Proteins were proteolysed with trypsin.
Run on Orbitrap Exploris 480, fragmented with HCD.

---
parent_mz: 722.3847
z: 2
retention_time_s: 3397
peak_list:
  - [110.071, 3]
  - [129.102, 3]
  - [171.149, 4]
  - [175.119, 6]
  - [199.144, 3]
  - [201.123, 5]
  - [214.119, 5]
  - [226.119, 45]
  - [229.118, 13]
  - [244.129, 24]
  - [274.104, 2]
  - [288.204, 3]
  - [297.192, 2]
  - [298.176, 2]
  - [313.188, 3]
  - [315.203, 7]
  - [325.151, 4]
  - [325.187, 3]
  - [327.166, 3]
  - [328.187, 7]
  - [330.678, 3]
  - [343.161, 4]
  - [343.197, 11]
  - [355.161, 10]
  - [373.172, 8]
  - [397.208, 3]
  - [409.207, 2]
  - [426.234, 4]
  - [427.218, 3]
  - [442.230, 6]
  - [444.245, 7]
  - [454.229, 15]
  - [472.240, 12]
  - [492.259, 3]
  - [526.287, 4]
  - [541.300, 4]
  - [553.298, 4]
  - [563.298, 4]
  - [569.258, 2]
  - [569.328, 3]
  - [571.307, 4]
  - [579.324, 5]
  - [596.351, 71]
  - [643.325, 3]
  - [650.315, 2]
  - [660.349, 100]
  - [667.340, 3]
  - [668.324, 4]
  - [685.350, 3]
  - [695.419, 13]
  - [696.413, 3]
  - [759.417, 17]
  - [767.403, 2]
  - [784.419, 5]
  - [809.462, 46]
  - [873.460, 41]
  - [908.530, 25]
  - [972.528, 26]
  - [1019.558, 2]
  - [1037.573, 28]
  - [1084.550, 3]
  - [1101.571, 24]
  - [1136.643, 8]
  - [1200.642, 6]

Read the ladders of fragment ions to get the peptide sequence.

Precursor (2+) at m/z 722.3847: neutral mass 1442.755 Da.

y ions in order from the C-terminus, measured from water plus a proton (19.018):
y1 175.119: +156.101 = R
y2 288.204: +113.085 = L/I
y4 492.259: +204.055 = a gap that may be G + M(+15.99) (this step gives no order)
y5 563.298: +71.039 = A
y6 660.349: +97.051 = P
y7 759.417: +99.068 = V
y8 873.460: +114.043 = N
y9 972.528: +99.068 = V
y10 1101.571: +129.043 = E
y11 1200.642: +99.071 = V
Delta (MH+ - last y): 243.12 = a gap that may be D + K, or G + W, or R + S (this step gives no order)

b ladder (N-terminus first), start = proton (1.007):
b ion 244.129: +243.122 = a gap that may be D + K, or R + S (this step gives no order)
b ion 343.197: +99.068 = V
b ion 472.240: +129.043 = E
b ion 571.307: +99.067 = V
b ion 685.350: +114.043 = N
b ion 784.419: +99.069 = V

Putting the steps together: <gap 243.122>VEVNVPA<gap 204.055>LR. This is not a full sequence. Leu and Ile weigh the same, so both are written L.

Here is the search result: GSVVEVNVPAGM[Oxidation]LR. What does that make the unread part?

GSV accounts for the 243.122 gap (calc. 243.122).
GM[Oxidation] accounts for the 204.055 gap (calc. 204.057).
Its calculated mass is 1442.755 Da, and the precursor gives 1442.755.

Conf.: 99%
Fragment assignments:
- 660.349: y6
- 596.351: y6-CH4SO
- 809.462: y8-CH4SO
- 226.119: b3-H2O
- 873.460: y8
- 1037.573: y10-CH4SO
- 972.528: y9
- 908.530: y9-CH4SO
- 1101.571: y10
- 244.129: b3
- 759.417: y7
- 454.229: b5-H2O
- 229.118: VE internal
- 695.419: y7-CH4SO
- 472.240: b5
- 343.197: b4
- 1136.643: y11-CH4SO
- 444.245: a5
- 328.187: VVE internal
- 315.203: a4
- 442.230: VEVN internal
- 175.119: y1
- 1200.642: y11
- 784.419: b8
- 214.119: VN internal
- 201.123: VE-CO internal
- 343.161: EVN internal
- 668.324: b7-NH3
- 325.151: EVN-H2O internal
- 171.149: VV-CO internal
- 553.298: b6-H2O
- 571.307: b6
- 563.298: y5
- 643.325: y6-NH3
- 313.188: VNV internal
- 667.340: b7-H2O
- 199.144: VV internal
- 492.259: y4
- 685.350: b7
- 288.204: y2
- 1084.550: y10-NH3
- 325.187: b4-H2O